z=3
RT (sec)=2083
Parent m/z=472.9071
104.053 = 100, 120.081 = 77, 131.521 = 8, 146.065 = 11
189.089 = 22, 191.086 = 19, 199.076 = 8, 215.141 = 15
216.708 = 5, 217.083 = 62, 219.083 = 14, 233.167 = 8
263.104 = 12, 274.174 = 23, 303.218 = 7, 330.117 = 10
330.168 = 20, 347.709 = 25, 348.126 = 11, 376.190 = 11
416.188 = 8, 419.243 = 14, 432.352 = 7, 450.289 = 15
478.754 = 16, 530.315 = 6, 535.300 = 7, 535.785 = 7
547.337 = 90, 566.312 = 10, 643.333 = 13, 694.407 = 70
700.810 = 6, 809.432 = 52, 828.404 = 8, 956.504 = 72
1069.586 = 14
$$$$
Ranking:
  MSEIFDFPFRK (confident)
Calculated monoisotopic mass: 1415.6908 Da
Precursor mass error: +6.1 ppm
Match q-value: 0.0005
Residues the ladder does not order: R10-K11
Assignments:
- 104.053: immonium M
- 120.081: immonium F
- 189.089: SE-CO internal
- 191.086: a2
- 217.083: SE internal
- 219.083: b2
- 263.104: FD internal
- 274.174: y4^2
- 303.218: y2
- 330.117: b3-H2O
- 330.168: SEI internal
- 347.709: y5^2
- 348.126: b3
- 376.190: IFD internal
- 450.289: y3
- 478.754: y7^2
- 530.315: y4-NH3
- 535.300: y8^2
- 547.337: y4
- 643.333: y10^2
- 694.407: y5
- 809.432: y6
- 956.504: y7
- 1069.586: y8

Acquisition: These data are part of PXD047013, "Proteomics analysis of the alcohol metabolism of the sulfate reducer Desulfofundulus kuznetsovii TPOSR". The sample was obtained from Desulfofundulus sp. TPOSR. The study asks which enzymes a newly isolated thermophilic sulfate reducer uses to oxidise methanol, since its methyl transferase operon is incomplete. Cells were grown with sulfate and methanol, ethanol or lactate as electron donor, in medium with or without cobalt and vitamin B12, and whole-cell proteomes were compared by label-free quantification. Sample conditions: strain: TPOSR (DSM 110707); genome: GCF_011393055.1; material: cells; treatment: methanol (20 mM) as electron donor; time: mid-exponential phase. Protease used: trypsin. Spectra from Orbitrap Exploris 480, fragmentation method HCD.